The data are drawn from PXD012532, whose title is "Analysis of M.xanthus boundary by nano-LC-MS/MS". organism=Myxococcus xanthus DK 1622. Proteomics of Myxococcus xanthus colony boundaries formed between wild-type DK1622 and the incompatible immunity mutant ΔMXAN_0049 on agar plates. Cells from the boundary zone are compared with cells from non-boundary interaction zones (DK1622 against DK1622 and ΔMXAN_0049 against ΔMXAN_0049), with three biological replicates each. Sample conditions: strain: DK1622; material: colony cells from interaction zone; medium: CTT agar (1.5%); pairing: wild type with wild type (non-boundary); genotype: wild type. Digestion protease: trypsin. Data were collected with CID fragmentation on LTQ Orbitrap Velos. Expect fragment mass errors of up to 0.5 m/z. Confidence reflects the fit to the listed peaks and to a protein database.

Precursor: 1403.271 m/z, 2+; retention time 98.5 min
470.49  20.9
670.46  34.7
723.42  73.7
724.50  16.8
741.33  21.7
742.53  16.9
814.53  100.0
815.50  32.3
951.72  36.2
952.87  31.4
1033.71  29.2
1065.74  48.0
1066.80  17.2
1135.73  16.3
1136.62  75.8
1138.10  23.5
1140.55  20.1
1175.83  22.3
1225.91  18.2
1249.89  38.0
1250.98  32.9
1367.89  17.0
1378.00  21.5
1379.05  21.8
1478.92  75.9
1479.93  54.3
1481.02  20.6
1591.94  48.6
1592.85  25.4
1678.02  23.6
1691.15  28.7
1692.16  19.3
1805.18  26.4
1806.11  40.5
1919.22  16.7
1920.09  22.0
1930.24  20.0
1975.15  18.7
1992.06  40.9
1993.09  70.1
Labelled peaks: 723.42 = b(8)-H2O, 724.50 = b(8)-H2O iso1, 741.33 = b(8), 814.53 = y(8), 815.50 = y(8) iso1, 951.72 = y(9), 1065.74 = y(10), 1066.80 = y(10) iso1, 1136.62 = y(11), 1140.55 = y(21)++, 1175.83 = y(22)++, 1249.89 = y(12), 1250.98 = y(12) iso1, 1378.00 = y(13), 1379.05 = y(13) iso1, 1478.92 = y(14), 1479.93 = y(14) iso1, 1591.94 = y(15), 1592.85 = y(15) iso1, 1691.15 = y(16), 1692.16 = y(16) iso1, 1805.18 = y(17), 1975.15 = b(19)-NH3, 1992.06 = b(19)
Candidate sequences:
* LGADVATLPYNVITQLANHPLTDAGIK (confidence 0.99)
Taxon: Myxococcus xanthus